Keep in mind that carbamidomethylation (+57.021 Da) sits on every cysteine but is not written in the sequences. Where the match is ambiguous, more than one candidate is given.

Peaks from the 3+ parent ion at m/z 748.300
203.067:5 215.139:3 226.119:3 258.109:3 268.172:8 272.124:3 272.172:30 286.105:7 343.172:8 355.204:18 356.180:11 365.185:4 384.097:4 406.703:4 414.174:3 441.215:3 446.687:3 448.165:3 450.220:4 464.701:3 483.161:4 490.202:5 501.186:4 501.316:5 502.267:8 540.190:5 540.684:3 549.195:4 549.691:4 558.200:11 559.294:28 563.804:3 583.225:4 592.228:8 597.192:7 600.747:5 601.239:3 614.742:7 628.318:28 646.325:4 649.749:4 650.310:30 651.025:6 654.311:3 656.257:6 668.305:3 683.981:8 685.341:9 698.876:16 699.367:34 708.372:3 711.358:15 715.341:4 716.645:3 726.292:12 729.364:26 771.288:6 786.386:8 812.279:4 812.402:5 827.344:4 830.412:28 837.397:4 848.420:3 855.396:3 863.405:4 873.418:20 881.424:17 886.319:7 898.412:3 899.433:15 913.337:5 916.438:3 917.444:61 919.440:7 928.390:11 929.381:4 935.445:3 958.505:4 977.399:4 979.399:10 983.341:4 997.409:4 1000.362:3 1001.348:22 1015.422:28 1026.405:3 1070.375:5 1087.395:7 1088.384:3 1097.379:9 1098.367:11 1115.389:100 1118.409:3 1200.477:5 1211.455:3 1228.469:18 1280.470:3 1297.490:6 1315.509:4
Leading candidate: DSTSQHDDDNISTTS(ph)GFSSR(+6) (0.95)
Modifications: phosphorylation on S15 and a heavy SILAC label on R20; Elemental formula: C78[13C]6H130N27O43P; Monoisotopic mass: 2241.8755 Da; Protein match: Nuclear pore complex protein Nup153 (NUP153, P49790); Protein positions: 171-190
Peaks accounted for: 268.17 y_2+ +SR(+6); 355.20 y_3+ +S; 502.27 y_4+ +F; 559.29 y_5+ +G; 726.29 y_6+ +S(ph); 827.34 y_7+ +T; 414.17 y_7++; 928.39 y_8+ +T; 464.70 y_8++; 1015.42 y_9+ +S; 203.07 b_2+ +DS; 771.29 b_7+; 886.32 b_8+ +D; 1001.35 b_9+ +D; 1115.39 b_10+ +N; 558.20 b_10++; 1228.47 b_11+ +I; 614.74 b_11++; 1315.51 b_12+ +S; 628.32 y_6-H3PO4+; 729.36 y_7-H3PO4+; 365.19 y_7-H3PO4++; 830.41 y_8-H3PO4+; 917.44 y_9-H3PO4+; 997.41 y_9-H2O+; 286.11 b_3-H2O+; 983.34 b_9-H2O+; 1097.38 b_10-H2O+; 1098.37 b_10-NH3+; 549.20 b_10-H2O++; 549.69 b_10-NH3++; 1211.46 b_11-NH3+; 1297.49 b_12-H2O+; 649.75 b_12-NH3++; 1087.40 a_10+; 1200.48 a_11+

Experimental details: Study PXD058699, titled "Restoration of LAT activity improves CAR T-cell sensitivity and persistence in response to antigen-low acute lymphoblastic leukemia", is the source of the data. The sample was obtained from Homo sapiens. Recorded for this sample: strain: Jurkat (CD22BBz CAR clone) co-incubated with NALM6; material: cells; time: 15 min co-incubation; extract: phosphopeptides (TiO2 and Fe-NTA enrichment); fraction: high pH fraction 6. Peptides were generated by digestion with trypsin. Instrument: Q Exactive HF-X; fragmentation: HCD.